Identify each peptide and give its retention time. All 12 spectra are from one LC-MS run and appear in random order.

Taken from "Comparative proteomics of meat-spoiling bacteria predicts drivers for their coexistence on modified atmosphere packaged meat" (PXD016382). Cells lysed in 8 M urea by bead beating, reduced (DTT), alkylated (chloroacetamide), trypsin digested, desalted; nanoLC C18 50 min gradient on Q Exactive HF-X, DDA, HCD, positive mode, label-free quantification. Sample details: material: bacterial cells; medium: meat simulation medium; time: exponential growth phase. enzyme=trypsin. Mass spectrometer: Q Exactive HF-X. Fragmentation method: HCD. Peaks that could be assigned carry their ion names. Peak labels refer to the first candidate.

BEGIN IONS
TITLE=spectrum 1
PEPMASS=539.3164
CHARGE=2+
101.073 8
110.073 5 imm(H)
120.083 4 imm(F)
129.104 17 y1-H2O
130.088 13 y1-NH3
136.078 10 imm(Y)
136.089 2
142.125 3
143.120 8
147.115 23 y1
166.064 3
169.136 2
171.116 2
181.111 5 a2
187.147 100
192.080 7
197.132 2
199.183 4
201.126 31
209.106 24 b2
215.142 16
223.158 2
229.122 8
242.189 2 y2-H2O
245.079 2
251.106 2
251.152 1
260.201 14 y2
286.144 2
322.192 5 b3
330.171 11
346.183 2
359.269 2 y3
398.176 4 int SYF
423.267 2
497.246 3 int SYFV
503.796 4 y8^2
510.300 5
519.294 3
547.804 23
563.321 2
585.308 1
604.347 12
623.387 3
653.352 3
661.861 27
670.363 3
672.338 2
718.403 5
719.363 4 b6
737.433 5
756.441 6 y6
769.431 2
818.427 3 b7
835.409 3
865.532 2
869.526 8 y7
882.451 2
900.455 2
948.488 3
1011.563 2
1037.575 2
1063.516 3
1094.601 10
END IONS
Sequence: AHISYFVLK
Reliability: confident
Not ruled out: none
RT (min): 45.1

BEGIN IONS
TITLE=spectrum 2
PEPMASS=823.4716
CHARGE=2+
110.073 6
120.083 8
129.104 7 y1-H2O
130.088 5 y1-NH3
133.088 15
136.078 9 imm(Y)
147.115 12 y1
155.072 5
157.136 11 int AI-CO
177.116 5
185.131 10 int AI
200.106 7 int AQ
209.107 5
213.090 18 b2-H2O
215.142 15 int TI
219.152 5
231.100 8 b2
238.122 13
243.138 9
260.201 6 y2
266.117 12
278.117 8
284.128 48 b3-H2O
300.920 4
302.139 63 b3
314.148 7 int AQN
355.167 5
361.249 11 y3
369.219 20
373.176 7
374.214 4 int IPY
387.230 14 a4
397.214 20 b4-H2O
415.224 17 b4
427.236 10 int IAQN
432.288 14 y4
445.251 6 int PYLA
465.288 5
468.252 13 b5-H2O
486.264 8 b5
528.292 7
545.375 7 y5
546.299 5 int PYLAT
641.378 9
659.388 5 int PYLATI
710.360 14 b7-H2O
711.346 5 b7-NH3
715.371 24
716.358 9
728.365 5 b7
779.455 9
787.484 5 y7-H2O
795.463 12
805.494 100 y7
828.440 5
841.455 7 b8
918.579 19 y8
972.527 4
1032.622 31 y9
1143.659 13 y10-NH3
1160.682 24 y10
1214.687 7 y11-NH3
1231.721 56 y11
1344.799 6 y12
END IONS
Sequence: ETAIAQNIPYLATIK
Reliability: confident
Not ruled out: none
RT (min): 55.8

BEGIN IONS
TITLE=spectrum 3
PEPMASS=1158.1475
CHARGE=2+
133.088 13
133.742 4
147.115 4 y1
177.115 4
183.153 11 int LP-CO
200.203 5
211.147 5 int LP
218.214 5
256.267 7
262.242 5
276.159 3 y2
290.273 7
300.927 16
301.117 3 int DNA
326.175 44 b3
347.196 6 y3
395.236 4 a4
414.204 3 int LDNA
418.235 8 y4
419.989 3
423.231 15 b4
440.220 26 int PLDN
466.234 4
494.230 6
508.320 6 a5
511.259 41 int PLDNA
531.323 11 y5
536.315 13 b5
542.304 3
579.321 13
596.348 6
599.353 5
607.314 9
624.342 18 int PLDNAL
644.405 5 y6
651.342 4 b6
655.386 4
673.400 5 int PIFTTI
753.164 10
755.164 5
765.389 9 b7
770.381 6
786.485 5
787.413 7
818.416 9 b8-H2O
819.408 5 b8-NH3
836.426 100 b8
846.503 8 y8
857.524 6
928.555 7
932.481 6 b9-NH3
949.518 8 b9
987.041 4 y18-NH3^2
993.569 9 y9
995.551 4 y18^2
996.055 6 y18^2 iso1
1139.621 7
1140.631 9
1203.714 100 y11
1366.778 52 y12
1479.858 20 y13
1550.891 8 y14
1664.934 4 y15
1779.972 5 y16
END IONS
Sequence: (pyro)-QTLPLDNALYPIFTTILAAEK
Reliability: confident
Not ruled out: none
RT (min): 69.4

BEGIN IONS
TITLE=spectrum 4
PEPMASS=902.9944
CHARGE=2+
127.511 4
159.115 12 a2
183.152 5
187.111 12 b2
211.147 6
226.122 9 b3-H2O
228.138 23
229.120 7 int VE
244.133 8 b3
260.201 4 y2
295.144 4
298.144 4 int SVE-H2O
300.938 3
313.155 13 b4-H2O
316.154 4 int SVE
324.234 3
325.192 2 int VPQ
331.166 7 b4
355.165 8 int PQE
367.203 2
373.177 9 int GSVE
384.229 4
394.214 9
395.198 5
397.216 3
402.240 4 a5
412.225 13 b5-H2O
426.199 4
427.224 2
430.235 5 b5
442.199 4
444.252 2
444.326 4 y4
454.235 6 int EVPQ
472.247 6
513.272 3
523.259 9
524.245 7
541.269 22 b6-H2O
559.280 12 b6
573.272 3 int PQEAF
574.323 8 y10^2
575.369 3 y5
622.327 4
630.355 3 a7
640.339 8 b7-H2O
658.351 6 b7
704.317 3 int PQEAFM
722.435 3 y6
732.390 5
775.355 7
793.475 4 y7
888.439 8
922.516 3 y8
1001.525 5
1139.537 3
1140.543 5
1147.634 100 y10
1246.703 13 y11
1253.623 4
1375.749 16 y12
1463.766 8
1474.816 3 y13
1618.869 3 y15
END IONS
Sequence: SVGSVEVPQEAFMAILK
Reliability: confident
Not ruled out: none
RT (min): 62.6

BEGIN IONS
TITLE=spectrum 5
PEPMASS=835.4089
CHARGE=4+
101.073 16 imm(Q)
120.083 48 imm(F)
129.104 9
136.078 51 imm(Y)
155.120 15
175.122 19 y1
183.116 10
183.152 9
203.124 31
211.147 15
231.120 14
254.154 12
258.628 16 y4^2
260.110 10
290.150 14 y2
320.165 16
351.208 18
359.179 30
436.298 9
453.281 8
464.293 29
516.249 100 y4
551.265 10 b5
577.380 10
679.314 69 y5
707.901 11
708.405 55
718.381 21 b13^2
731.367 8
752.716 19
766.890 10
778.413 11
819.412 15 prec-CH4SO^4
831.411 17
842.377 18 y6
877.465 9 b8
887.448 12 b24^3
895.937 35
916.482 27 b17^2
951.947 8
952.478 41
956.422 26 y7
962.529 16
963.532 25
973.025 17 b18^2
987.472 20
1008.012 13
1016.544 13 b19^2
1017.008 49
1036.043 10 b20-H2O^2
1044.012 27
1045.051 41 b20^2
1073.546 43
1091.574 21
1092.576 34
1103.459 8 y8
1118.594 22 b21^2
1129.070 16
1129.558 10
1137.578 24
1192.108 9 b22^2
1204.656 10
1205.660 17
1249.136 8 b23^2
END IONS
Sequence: GLNHEVQVSDLSRPGLELSGFM(ox)NYYPEDR
Reliability: confident
Not ruled out: none
RT (min): 52.8

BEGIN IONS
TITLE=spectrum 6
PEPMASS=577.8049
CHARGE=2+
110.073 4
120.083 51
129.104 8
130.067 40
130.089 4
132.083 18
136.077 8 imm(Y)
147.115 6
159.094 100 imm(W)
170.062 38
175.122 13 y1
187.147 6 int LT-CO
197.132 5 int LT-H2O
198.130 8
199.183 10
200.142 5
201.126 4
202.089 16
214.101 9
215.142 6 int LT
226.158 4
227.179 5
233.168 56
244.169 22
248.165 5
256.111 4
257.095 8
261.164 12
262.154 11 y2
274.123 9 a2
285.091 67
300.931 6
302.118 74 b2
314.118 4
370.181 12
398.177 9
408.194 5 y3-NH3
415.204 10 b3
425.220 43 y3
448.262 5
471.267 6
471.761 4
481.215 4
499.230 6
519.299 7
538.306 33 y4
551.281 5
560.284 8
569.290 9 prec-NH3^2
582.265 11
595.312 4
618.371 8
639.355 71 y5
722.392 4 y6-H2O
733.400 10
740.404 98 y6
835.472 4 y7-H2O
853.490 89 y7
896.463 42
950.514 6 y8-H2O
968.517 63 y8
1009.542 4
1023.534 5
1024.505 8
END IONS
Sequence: WDLTTIYSR
Reliability: confident
Not ruled out: none
RT (min): 53.3

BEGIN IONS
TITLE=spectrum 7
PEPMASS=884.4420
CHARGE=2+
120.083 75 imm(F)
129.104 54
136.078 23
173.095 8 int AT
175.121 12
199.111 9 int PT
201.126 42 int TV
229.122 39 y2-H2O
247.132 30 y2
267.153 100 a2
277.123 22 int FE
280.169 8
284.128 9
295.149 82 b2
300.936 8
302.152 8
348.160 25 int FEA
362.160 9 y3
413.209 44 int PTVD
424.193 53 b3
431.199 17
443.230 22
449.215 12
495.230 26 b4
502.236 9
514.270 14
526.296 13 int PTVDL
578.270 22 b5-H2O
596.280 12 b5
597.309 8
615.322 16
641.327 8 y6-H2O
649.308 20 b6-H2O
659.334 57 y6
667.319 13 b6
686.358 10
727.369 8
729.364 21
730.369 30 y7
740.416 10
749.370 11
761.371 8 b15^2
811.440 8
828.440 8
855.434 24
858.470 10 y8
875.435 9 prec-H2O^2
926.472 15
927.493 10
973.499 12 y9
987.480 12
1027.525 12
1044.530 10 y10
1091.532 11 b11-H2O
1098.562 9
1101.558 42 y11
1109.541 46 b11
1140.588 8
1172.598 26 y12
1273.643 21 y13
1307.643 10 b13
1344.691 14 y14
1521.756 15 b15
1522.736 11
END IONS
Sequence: FFEATAGADKAPTVDLD
Reliability: confident
Not ruled out: none
RT (min): 49.9

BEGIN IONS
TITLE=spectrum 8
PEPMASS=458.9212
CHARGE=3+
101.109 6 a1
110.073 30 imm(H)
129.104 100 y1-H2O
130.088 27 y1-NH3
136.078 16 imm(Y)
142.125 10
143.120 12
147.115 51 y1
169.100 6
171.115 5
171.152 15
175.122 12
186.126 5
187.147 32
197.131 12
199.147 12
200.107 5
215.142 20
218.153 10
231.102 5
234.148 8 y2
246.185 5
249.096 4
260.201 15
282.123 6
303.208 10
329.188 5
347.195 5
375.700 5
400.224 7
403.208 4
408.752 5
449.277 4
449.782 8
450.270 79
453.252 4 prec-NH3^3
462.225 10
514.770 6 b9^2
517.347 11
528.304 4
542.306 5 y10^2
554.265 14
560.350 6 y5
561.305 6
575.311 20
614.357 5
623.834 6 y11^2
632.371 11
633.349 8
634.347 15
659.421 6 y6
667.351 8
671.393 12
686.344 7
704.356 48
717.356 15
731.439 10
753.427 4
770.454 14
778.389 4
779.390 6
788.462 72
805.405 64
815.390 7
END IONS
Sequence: KYADTHVVNISK
Reliability: fairly confident
Not ruled out: none
Looks chimeric with: KGVDTLGVK, 2+, precursor 458.78. Ions: b2 186.126, y2 246.185, y3 303.208, b4 400.224, b6 614.357, y6 632.371, y7 731.439, b8 770.454, y8 788.462
RT (min): 30.0

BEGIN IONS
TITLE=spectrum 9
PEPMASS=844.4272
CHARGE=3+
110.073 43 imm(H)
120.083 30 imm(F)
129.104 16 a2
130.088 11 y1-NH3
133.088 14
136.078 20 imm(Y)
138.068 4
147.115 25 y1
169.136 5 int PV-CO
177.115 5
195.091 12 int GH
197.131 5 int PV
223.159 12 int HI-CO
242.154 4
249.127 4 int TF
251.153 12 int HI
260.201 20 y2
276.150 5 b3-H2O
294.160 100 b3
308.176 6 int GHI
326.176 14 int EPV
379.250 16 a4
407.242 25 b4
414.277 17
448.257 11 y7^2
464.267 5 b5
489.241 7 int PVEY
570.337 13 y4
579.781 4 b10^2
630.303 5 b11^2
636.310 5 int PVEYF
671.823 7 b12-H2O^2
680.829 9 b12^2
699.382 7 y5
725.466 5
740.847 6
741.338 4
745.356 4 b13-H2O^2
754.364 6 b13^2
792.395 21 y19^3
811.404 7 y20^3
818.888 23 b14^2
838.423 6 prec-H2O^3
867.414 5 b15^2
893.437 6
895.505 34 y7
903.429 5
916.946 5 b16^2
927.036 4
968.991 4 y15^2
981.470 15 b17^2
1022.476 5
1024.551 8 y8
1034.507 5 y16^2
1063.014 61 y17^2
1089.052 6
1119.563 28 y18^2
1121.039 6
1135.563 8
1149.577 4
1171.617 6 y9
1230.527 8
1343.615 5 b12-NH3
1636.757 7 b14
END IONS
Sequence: VGHIGMYRDETTFEPVEYFIK
Reliability: confident
Not ruled out: none
RT (min): 54.8

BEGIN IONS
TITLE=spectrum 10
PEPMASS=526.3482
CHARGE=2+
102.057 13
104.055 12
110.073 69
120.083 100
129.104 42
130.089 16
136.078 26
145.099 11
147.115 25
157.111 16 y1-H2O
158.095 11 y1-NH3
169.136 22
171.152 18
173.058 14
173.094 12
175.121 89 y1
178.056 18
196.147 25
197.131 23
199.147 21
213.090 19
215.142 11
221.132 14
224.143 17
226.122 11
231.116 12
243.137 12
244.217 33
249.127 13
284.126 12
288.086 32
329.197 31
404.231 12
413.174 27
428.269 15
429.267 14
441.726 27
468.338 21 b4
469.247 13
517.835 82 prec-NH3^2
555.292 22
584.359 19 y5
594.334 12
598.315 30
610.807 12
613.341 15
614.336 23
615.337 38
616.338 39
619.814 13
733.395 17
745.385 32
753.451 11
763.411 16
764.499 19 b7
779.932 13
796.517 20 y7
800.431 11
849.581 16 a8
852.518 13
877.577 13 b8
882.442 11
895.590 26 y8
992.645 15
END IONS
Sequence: RVVIPQAIR
Reliability: confident
Not ruled out: none
RT (min): 38.1

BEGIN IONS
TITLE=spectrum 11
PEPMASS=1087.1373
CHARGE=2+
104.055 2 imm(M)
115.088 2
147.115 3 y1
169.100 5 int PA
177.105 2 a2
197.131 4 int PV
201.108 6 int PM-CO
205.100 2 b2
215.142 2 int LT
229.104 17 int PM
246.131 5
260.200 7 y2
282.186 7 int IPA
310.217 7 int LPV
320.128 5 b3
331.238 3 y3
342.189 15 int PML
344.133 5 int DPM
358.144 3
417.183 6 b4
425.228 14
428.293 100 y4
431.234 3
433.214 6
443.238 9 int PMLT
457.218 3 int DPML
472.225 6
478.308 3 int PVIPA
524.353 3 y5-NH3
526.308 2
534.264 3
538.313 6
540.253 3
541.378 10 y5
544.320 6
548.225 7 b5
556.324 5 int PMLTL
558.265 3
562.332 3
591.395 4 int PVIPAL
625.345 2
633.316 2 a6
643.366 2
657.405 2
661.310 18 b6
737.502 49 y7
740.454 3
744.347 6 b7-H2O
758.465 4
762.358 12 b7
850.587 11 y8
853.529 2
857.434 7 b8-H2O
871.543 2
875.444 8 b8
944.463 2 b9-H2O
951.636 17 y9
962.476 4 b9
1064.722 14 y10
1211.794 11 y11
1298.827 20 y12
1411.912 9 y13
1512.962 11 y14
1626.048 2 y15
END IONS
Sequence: GFDPMLTLSFLTLPVIPALK
Reliability: confident
Not ruled out: none
RT (min): 69.3

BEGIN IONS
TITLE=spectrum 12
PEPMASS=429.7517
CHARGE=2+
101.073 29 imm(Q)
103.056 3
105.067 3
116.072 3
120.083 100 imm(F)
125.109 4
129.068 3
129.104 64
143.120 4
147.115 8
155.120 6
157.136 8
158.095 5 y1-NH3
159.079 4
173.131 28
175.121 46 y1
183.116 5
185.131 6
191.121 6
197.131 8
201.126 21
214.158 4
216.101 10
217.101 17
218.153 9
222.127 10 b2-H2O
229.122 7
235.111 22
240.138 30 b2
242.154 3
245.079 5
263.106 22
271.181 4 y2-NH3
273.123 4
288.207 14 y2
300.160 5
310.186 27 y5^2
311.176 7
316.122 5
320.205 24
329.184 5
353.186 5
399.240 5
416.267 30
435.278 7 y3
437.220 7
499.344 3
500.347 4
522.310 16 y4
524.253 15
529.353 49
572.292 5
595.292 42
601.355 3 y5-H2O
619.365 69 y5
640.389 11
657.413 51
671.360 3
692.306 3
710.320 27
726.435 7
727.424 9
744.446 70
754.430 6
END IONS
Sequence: (pyro)-QKPSFIR
Reliability: confident
Not ruled out: none
RT (min): 37.4